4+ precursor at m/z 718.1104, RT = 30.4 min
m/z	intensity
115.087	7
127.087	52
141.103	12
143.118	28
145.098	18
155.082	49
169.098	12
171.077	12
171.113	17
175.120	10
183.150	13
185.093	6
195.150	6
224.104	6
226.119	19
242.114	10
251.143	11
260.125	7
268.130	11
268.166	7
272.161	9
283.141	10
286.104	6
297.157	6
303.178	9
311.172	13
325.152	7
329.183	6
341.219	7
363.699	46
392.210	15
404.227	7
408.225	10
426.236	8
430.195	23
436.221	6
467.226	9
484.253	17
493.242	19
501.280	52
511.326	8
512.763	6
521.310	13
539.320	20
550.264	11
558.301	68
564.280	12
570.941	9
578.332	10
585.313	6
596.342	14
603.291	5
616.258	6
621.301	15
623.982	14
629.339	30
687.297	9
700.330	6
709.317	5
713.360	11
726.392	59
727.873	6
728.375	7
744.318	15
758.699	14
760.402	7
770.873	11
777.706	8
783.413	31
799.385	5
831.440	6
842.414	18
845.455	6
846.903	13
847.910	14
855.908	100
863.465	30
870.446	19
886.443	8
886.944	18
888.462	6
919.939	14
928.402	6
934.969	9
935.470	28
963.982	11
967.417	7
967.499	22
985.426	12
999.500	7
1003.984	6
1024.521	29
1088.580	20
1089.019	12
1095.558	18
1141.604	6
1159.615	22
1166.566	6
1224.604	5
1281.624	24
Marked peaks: no ion series assigned
ID: unknown
Measured neutral mass: 2868.412 Da

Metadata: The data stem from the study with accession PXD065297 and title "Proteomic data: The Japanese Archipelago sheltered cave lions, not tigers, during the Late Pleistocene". Conditions of this sample: organism: Panthera leo; material: bone; setting: modern museum specimen; extract: ammonium bicarbonate extraction, trypsin digestion. Digestion enzyme: trypsin. Fragmentation by HCD; spectra measured on Orbitrap Exploris 480.